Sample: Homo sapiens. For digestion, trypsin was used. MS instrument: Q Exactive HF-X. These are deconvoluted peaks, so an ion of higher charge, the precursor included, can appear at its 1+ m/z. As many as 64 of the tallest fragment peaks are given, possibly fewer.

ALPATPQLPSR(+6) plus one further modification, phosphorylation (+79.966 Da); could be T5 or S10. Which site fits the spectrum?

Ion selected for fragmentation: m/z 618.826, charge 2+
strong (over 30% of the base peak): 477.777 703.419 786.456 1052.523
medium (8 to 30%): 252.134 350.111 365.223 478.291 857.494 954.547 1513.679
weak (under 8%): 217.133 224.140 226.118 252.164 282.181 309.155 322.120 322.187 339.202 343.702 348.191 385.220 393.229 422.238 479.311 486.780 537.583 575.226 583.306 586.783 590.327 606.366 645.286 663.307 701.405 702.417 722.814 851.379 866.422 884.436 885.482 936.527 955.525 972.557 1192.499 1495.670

The site that agrees with y(3) at 365.223, y(5) at 606.366 and y(6) at 703.419 is T5 and not S10. ALPAT(ph)PQLPSR(+6), modified at T5.

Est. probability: 0.99
Matched peaks:
226.118  internal PQ
282.181  b(3)
339.202  internal PQL
343.702  y(6)-NH3^2
350.111  internal PAT(ph)
365.223  y(3)
477.777  y(9)-H3PO4^2
575.226  internal PAT(ph)PQ
583.306  y(10)^2
606.366  y(5)
703.419  y(6)
786.456  y(7)-H3PO4
857.494  y(8)-H3PO4
866.422  y(7)-H2O
884.436  y(7)
954.547  y(9)-H3PO4
1052.523  y(9)